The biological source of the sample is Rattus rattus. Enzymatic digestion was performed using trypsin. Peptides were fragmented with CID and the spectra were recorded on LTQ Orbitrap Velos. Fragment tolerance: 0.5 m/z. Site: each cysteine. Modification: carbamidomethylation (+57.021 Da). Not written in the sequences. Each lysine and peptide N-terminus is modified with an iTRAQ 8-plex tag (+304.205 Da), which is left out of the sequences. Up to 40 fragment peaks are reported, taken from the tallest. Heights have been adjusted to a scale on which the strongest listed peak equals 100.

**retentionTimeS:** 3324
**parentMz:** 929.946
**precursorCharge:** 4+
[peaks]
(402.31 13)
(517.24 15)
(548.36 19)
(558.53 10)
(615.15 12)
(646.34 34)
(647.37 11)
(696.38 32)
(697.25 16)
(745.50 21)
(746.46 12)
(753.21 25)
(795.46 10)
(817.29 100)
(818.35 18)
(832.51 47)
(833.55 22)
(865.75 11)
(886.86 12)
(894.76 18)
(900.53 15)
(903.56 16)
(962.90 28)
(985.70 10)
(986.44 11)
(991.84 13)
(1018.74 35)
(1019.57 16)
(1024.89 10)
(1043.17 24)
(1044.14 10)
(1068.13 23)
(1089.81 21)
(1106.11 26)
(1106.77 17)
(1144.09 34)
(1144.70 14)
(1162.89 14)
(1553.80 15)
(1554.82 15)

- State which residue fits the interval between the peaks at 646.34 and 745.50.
  With a residue mass of 99.07, valine (V) matches the gap of 99.16.

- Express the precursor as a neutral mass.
  From (m/z − 1.00728) × 4 we get 3715.755 Da.

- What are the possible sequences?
  LRPVHAHLYLQPGM[Oxidation]EDGSDDM[Oxidation]DASVEDIGGR
ID confidence: confident

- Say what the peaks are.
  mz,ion
402.31,y4
517.24,y5
646.34,y6
745.50,y7
832.51,y8
903.56,y9
1018.74,y10
1043.17,y20++
558.53,b7++
615.15,b8++
696.38,b9++
753.21,b10++
817.29,b11++
865.75,b12++
1089.81,b16++
900.53,b21+++
962.90,b23+++
991.84,b24+++
1024.89,b25+++
1106.11,b27+++
985.70,y19-H2O++ or b24-H2O+++
647.37,y6 isotope
746.46,y7 isotope
833.55,y8 isotope
1019.57,y10 isotope

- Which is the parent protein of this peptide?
  Ubiquitin carboxyl-terminal hydrolase 34 (Usp34, A0A8I5ZVK3, Rattus norvegicus), residues 2425 to 2455.

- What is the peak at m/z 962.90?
  Identity of m/z 962.90: b23+++ - the first 23 residues (LRPVHAHLYLQPGMEDGSDDMDA), charge 3+.

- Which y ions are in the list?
  y4, y5, y6, y7, y8, y9, y10 and y20.